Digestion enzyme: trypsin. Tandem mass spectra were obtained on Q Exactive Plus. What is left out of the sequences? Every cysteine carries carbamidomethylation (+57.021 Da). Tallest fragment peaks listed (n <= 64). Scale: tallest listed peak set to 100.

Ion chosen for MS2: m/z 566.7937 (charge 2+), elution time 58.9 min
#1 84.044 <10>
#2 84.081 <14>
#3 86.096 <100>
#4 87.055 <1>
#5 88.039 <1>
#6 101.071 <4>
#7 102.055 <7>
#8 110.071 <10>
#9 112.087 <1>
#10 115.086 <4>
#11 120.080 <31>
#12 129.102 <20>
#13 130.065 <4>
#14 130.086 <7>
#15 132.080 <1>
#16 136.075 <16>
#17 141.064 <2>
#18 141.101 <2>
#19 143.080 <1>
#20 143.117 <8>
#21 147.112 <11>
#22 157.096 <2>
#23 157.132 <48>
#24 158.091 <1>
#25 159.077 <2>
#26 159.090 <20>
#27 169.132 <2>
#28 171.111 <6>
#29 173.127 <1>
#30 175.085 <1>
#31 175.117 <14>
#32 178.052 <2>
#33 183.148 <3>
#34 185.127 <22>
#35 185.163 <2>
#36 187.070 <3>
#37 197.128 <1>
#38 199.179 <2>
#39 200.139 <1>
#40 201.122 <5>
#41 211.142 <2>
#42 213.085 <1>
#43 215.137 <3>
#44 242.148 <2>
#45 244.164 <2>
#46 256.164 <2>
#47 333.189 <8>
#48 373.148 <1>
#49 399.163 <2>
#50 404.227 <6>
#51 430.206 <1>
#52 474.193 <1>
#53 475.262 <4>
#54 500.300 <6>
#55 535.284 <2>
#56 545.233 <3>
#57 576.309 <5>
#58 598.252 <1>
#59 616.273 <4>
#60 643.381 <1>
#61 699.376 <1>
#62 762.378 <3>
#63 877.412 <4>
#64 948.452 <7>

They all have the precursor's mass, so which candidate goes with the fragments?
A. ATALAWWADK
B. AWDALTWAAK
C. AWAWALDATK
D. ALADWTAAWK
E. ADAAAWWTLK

Chosen: D (ALADWTAAWK).

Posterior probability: 99%
Assigned peaks: K-NH3 immonium 84.081, L/I immonium 86.096, D immonium 88.039, internal AA-CO 115.086, y1-H2O 129.102, y1-NH3 130.086, internal AA 143.080, y1 147.112, a2 157.132, internal AD-CO 159.077, W immonium 159.090, b2 185.127, internal AD 187.070, b3 256.164, y2 333.189, internal ADW 373.148, y3 404.227, y7-H2O^2 430.206, internal ADWT 474.193, y4 475.262, y5 576.309, y6 762.378, y7 877.412, y8 948.452